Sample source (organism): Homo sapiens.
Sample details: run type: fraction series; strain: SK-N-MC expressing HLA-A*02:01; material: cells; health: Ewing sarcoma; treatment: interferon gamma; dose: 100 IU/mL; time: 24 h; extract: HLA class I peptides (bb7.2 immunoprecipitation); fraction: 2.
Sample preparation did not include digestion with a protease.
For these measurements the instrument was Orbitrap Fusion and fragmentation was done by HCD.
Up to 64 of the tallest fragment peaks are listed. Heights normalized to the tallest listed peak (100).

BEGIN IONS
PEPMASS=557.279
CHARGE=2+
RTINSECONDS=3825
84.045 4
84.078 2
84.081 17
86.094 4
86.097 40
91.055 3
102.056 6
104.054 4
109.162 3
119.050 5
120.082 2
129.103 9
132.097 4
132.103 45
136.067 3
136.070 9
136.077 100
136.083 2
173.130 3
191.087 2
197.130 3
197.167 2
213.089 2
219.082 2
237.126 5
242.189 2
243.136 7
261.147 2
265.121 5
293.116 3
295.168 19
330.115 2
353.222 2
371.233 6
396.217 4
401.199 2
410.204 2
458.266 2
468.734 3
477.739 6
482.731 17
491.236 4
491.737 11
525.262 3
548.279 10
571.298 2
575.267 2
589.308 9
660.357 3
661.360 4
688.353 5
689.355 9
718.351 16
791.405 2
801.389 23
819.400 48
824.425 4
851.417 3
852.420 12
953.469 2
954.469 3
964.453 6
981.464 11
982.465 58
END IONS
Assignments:
immonium Y: 136.08
b8: 982.47
b7: 819.40
y1: 132.10
immonium L/I: 86.10
b7-H2O: 801.39
y2: 295.17
immonium K-NH3: 84.08
b8-H2O²⁺: 482.73
b6: 718.35
b8²⁺: 491.74
parent-H2O²⁺: 548.28
b5: 589.31
internal-LE: 243.14
b3: 371.23
immonium E: 102.06
b8-H2O: 964.45
internal-TY-CO: 237.13
internal-TY: 265.12
immonium M: 104.05
immonium E-H2O: 84.05
y3: 396.22
a8: 954.47
y4: 525.26
b3-H2O: 353.22
a7: 791.41
b2: 242.19
b7-H2O²⁺: 401.20
b7²⁺: 410.20
b4: 458.27
internal-SM: 219.08
b5-H2O: 571.30
internal-SM-CO: 191.09
Peptide: KLESMETYL, probability 0.99
Calculated monoisotopic mass: 1112.5424 Da | Explained intensity: 79% | Neutral mass: 1112.543 Da